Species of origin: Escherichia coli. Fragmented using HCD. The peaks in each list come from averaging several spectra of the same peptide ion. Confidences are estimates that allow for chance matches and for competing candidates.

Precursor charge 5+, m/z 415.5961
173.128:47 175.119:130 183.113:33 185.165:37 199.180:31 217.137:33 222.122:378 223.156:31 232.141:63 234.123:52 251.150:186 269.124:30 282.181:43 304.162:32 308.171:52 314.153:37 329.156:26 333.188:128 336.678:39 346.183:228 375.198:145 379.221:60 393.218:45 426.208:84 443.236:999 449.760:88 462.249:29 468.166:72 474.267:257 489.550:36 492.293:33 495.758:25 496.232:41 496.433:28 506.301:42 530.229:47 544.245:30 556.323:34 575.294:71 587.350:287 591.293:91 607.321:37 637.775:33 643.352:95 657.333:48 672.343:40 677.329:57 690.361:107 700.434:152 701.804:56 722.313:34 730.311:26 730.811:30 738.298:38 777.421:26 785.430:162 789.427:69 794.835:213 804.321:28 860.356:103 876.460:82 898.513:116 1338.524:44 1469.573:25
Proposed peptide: IHGLADCM[Oxidation]QGEM[Oxidation]ISLPGNR
ID confidence: 99%
PTMs: oxidation on M8 and oxidation on M12 | Monoisotopic mass: 2072.9442 Da | Bonds covered: 9 of 18 | Source protein: ATP synthase subunit alpha (atpA, P0ABB0) | Location: 41-59 | Taxon: Escherichia coli
Labelled peaks:
173.128 47 ?
175.119 130 y1
183.113 33 ?
185.165 37 ?
199.180 31 ?
217.137 33 ?
222.122 378 y4++
223.156 31 a2
232.141 63 ?
234.123 52 ?
251.150 186 b2
269.124 30 PGN internal
282.181 43 ?
304.162 32 b6++
308.171 52 b3
314.153 37 ?
329.156 26 y3-NH3
333.188 128 ?
336.678 39 ?
346.183 228 y3
375.198 145 ?
379.221 60 ?
393.218 45 ?
426.208 84 y4-NH3
443.236 999 y4
449.760 88 ?
462.249 29 ?
468.166 72 ?
474.267 257 ?
489.550 36 ?
492.293 33 b5
495.758 25 ?
496.232 41 ?
496.433 28 ?
506.301 42 ?
530.229 47 ?
544.245 30 ?
556.323 34 y5
575.294 71 ?
587.350 287 ?
591.293 91 ?
607.321 37 b6
637.775 33 ?
643.352 95 y6
657.333 48 ?
672.343 40 ?
677.329 57 ?
690.361 107 ?
700.434 152 ?
701.804 56 ?
722.313 34 ?
730.311 26 ?
730.811 30 ?
738.298 38 ?
777.421 26 ?
785.430 162 ?
789.427 69 ?
794.835 213 ?
804.321 28 ?
860.356 103 ?
876.460 82 ?
898.513 116 ?
1338.524 44 ?
1469.573 25 ?